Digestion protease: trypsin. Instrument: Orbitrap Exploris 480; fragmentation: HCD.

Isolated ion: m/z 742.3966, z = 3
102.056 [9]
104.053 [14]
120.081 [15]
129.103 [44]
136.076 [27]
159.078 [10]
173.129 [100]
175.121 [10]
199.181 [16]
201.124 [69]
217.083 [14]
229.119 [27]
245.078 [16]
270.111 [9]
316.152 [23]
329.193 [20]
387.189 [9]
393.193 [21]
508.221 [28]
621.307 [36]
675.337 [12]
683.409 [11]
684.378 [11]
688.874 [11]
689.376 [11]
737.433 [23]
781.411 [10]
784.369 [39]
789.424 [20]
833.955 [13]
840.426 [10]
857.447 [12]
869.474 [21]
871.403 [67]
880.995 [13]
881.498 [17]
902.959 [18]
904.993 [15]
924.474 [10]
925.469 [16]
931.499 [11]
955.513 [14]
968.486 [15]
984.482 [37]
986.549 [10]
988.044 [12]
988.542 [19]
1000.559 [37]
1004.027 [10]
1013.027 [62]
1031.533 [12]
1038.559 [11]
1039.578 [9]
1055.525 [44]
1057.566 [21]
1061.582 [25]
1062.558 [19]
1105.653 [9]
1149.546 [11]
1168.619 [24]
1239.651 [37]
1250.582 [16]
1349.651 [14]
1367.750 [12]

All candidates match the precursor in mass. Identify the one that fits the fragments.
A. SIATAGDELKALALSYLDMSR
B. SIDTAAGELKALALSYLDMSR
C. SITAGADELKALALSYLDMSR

The answer is B. Compare the matched b and y ions: 15 for A, 20 for B and 15 for C.

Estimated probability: 99%
Assignments: 102.06 imm(E), 104.05 imm(M), 136.08 imm(Y), 173.13 a(2), 175.12 y(1), 201.12 b(2), 217.08 DT internal, 229.12 ID internal, 316.15 b(3), 393.19 y(3), 508.22 y(4), 621.31 y(5), 684.38 y(12)^2+, 784.37 y(6), 833.96 y(15)^2+, 840.43 b(9)-H2O, 869.47 y(16)^2+, 871.40 y(7), 904.99 y(17)^2+, 955.51 y(18)^2+, 984.48 y(8), 1004.03 y(19)-H2O^2+, 1013.03 y(19)^2+, 1055.53 y(9), 1057.57 b(11), 1168.62 y(10), 1239.65 y(11), 1367.75 y(12)